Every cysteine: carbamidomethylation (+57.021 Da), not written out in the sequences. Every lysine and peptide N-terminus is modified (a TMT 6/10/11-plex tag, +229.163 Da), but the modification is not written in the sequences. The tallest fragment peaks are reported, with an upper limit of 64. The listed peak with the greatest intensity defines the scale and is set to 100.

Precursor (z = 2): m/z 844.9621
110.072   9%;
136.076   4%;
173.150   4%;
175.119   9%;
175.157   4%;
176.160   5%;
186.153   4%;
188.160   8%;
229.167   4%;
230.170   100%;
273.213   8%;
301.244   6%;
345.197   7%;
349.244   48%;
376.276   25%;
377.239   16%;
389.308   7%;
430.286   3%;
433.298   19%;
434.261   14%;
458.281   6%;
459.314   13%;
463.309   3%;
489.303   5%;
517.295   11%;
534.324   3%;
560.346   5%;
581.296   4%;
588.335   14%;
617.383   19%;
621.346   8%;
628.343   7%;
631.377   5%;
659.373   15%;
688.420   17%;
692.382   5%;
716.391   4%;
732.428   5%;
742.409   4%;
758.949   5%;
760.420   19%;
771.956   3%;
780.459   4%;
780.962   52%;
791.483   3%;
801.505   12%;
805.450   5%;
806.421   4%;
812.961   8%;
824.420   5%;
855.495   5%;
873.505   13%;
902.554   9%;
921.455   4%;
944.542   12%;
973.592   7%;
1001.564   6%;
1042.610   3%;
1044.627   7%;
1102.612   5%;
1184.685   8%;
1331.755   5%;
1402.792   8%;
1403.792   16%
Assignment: FGM(ox)AATLAGTM(ox)K [0.90]
Mods: oxidation on M3 and oxidation on M11 | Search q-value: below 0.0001 | Source protein: Very long-chain specific acyl-CoA dehydrogenase, mitochondrial (Acadvl, P50544) | Position in protein: 343-354 | Species: Mus musculus
Assigned peaks: 230.170 (tag ion) | 349.244 (a1) | 376.276 (y1) | 760.420 (b6-CH4SO) | 617.383 (y4-CH4SO) | 688.420 (y5-CH4SO) | 377.239 (b1) | 659.373 (b5-CH4SO) | 588.335 (b4-CH4SO) | 434.261 (b2) | 459.314 (y2-CH4SO) | 873.505 (b7-CH4SO) | 801.505 (y6-CH4SO) | 944.542 (b8-CH4SO) | 517.295 (b3-CH4SO) | 902.554 (y7-CH4SO) | 812.961 (precursor-CH4SO^2) | 973.592 (y8-CH4SO) | 1044.627 (y9-CH4SO) | 1001.564 (b9-CH4SO) | 1102.612 (b10-CH4SO) | 824.420 (b6) | 581.296 (b3)

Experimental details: Sample species: Mus musculus. Sample details: material: skeletal muscle. Digestion: trypsin. These spectra were measured on Q Exactive HF.